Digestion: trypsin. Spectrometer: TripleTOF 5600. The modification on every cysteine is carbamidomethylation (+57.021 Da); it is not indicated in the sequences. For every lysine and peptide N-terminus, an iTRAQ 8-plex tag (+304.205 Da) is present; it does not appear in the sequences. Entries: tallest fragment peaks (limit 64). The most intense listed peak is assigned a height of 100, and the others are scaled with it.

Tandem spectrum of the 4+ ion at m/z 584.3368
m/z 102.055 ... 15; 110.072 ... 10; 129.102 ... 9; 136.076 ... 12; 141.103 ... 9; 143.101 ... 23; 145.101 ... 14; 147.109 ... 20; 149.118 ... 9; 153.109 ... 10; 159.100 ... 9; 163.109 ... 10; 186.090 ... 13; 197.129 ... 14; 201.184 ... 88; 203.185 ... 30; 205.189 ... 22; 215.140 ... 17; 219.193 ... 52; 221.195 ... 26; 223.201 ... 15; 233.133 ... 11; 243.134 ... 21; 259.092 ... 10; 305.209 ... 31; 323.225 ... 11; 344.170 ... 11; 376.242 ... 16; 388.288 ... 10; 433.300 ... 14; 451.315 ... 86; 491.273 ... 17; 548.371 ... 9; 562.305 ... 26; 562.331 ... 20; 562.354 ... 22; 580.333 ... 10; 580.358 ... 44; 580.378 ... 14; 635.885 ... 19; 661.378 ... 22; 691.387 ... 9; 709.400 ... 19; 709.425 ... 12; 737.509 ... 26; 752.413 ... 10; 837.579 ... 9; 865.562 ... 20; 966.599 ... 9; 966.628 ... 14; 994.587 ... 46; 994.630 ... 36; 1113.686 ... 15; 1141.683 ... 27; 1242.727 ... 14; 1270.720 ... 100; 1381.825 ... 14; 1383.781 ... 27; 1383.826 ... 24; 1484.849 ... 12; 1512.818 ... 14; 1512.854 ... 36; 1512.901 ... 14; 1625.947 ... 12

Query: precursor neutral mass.
2333.318 Da, calculated as (m/z − 1.00728) × 4.

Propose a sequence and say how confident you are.
KQEFELELEEK
Conf.: secure

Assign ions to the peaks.
| m/z | ion |
|---|---|
| 102.055 | E immonium |
| 305.209 | tag ion |
| 451.315 | y1+ |
| 562.331 | b4-H2O++ |
| 562.354 | y2-H2O+ |
| 580.358 | y2+ |
| 691.387 | y3-H2O+ |
| 709.400 | y3+ |
| 737.509 | b1+ |
| 837.579 | a2+ |
| 865.562 | b2+ |
| 966.628 | a3+ |
| 994.630 | b3+ |
| 1113.686 | a4+ |
| 1141.683 | b4+ |
| 1242.727 | a5+ |
| 1270.720 | b5+ |
| 1383.826 | b6+ |
| 1484.849 | a7+ |
| 1512.854 | b7+ |
| 1625.947 | b8+ |

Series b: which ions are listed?
b1, b2, b3, b4, b5, b6, b7 and b8.

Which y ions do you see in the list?
y1, y2 and y3.

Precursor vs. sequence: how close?
The mass error is -2.8 ppm, as the calculated m/z is 584.3384.

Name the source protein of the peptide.
Nuclear matrix constituent protein 1-like protein (Ahy_Scaffold8g108475, A0A444WP11), residues 357 to 367; number of other genes with the same peptide: 1.